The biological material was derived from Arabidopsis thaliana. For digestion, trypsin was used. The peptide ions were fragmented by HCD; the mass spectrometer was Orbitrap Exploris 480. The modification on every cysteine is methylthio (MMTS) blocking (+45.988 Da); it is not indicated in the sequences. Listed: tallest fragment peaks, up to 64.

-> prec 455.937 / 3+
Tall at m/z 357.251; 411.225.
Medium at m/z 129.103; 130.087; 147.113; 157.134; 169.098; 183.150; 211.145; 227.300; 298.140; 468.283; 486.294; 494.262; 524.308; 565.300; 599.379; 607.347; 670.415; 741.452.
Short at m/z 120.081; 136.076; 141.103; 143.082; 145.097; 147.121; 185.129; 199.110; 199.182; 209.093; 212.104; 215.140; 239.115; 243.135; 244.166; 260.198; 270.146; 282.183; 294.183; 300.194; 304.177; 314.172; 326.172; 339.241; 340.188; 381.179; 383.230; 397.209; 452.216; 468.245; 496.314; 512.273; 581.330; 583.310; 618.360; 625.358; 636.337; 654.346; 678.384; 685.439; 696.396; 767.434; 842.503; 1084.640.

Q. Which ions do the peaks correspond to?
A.
129.103: y1-H2O
130.087: y1-NH3
141.103: internal PA-CO
143.082: internal AA
147.113: y1
157.134: internal AL-CO
169.098: internal PA
183.150: a2
185.129: internal AL
211.145: b2
215.140: internal LT
243.135: internal EL
260.198: y2
282.183: b3
298.140: internal PAE
300.194: y5^2+
314.172: internal AEL
339.241: y3-H2O
340.188: internal LEP
357.251: y3
383.230: a4
411.225: b4
468.283: y4-H2O
486.294: y4
496.314: a5
512.273: internal PAELT
524.308: b5
583.310: internal PAELTA
599.379: y5
607.347: b6-H2O
625.358: b6
670.415: y6
678.384: b7-H2O
696.396: b7
741.452: y7
767.434: b8
842.503: y8

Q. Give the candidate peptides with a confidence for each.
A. IPAELTAALEPIK - confident, 99%

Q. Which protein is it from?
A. Methylenetetrahydrofolate reductase (NADH) 1 (MTHFR1, Q9SE60), residues 241 to 253 (other genes whose proteins hold it: 1).

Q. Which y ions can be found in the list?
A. y1, y2, y3, y4, y5, y6, y7 and y8.

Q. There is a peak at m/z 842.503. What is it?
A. m/z 842.503 = y8; the last 8 residues (TAALEPIK), charge 1+.

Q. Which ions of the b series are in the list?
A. b2, b3, b4, b5, b6, b7 and b8.